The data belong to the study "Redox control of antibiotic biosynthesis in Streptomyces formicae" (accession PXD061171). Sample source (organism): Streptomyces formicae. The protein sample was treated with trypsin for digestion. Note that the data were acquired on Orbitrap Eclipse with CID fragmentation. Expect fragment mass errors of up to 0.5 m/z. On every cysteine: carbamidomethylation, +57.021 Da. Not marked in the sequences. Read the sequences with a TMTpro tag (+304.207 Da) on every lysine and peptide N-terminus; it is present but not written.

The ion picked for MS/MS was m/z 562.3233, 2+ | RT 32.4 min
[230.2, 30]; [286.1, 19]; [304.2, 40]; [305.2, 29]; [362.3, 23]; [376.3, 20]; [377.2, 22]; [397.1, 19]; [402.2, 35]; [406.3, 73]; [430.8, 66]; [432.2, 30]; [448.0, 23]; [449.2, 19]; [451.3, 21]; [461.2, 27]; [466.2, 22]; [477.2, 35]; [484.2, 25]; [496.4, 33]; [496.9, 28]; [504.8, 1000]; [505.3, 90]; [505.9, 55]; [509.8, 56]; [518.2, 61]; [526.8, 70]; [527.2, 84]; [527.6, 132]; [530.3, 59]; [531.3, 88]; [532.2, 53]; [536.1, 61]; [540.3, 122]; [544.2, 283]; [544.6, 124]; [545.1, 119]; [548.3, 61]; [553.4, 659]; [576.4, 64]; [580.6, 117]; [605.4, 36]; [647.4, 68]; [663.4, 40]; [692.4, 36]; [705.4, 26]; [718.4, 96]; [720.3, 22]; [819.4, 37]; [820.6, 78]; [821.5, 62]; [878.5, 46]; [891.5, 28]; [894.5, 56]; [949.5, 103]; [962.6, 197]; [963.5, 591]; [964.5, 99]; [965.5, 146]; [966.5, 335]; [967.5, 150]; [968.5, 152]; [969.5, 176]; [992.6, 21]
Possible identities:
1. TAVSGTGAR (confidence 99%)
Modified residues: only the fixed ones | Organism: Streptomyces formicae | Residues whose order the peaks leave open: T6-G7
Ion assignments: [(461.2, "y5"), (647.4, "y7"), (718.4, "y8"), (406.3, "b1"), (477.2, "b2"), (576.4, "b3"), (663.4, "b4"), (720.3, "b5"), (878.5, "b7"), (949.5, "b8"), (286.1, "y3-NH3"), (530.3, "y6-H2O"), (531.3, "y6-NH3"), (553.4, "precursor-H2O++")]